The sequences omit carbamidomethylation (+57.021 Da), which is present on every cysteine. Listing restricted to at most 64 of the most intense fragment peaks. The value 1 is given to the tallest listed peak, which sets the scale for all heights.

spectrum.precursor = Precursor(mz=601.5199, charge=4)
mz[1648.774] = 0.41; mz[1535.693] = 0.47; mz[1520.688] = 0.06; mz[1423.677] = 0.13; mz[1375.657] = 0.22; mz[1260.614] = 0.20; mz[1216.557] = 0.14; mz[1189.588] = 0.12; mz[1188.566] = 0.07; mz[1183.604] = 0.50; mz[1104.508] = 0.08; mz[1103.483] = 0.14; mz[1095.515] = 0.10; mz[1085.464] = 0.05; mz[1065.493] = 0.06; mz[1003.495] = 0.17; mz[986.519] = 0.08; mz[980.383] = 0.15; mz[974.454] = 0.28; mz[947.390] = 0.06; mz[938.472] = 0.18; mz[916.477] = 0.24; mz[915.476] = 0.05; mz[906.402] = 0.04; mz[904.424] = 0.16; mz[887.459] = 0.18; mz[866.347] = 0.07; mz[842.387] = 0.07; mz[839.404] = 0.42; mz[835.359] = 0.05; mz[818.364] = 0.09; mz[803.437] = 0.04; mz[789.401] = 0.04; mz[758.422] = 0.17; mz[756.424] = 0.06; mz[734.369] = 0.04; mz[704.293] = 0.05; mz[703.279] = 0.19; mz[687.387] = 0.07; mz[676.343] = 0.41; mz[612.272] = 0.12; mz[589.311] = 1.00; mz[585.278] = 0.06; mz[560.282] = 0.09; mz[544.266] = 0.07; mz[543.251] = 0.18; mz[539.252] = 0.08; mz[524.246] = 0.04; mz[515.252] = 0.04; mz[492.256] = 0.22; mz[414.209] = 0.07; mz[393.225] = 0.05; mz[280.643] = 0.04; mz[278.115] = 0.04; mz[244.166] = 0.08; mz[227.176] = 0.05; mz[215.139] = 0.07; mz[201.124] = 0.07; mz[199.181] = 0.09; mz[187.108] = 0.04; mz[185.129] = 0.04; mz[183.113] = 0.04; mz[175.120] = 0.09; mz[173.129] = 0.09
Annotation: 175.120: y1, 393.225: y3, 414.209: b3, 543.251: b4, 676.343: y6, 703.279: b5, 839.404: y7, 842.387: y15-NH3++, 866.347: b6, 938.472: y8, 980.383: b7, 1260.614: y12, 1423.677: y13, 1520.688: y14-NH3
Top hit: REQECYNYAGGHVYPGEAFR
Probability correct: 99%
Theoretical neutral mass: 2402.0498 Da

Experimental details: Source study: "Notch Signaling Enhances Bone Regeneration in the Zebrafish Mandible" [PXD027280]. The sample originates from Danio rerio. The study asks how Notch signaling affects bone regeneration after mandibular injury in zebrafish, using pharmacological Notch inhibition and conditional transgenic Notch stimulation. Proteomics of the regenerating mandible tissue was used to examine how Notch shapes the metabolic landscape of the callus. Experimental condition: material: regenerating mandible tissue. The digesting enzyme was trypsin. Measured on Q Exactive HF. Multiply charged fragments may be listed at their singly charged m/z, since the data were charge-deconvoluted.